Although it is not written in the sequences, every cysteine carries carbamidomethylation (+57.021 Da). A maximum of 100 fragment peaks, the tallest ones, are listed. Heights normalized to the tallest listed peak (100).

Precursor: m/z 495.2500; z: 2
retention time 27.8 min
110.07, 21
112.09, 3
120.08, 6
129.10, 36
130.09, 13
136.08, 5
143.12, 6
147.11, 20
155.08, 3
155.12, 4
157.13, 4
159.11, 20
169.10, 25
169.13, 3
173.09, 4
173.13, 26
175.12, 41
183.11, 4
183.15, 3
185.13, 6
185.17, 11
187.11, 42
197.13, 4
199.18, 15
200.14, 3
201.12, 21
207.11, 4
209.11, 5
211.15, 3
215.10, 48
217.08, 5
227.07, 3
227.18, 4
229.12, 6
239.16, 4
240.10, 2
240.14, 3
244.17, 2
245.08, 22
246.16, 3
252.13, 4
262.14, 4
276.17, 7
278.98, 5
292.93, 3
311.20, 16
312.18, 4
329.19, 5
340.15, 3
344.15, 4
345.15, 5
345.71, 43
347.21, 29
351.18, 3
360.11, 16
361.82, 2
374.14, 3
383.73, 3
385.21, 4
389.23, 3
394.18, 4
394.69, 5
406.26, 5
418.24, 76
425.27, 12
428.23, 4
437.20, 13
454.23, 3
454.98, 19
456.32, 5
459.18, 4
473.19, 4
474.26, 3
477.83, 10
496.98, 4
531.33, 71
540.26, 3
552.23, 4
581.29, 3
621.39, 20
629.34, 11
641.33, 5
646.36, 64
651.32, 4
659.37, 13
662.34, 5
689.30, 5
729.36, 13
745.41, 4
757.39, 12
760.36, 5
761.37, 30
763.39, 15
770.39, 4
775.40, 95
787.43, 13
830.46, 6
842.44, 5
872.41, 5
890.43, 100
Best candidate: VDEDLAATR, good, 90%
PTMs: none; Monoisotopic mass: 988.4825 Da; Mass error: +2.9 ppm; Cleavages seen: 8 of 8; Species: Homo sapiens; Residues whose order the peaks leave open: none
Explained peaks:
| m/z | ion |
|---|---|
| 175.12 | y1 |
| 276.17 | y2 |
| 347.21 | y3 |
| 418.24 | y4 |
| 531.33 | y5 |
| 646.36 | y6 |
| 775.40 | y7 |
| 890.43 | y8 |
| 215.10 | b2 |
| 344.15 | b3 |
| 459.18 | b4 |
| 329.19 | y3-H2O |
| 629.34 | y6-NH3 |
| 757.39 | y7-H2O |
| 872.41 | y8-H2O |
| 437.20 | y8-NH3^2 |
| 187.11 | a2 |
| 155.08 | AT-H2O internal |
| 157.13 | LA-CO internal |
| 173.09 | AT internal |
| 185.13 | LA internal |
| 201.12 | DL-CO internal |
| 217.08 | DE-CO internal |
| 227.07 | DE-H2O internal |
| 229.12 | DL internal |
| 245.08 | DE internal |
| 360.11 | DED internal |
| 473.19 | DEDL internal |
| 112.09 | imm(R-NH3) |

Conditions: Origin (species): Homo sapiens. enzyme=trypsin. Note that fragmentation was by HCD.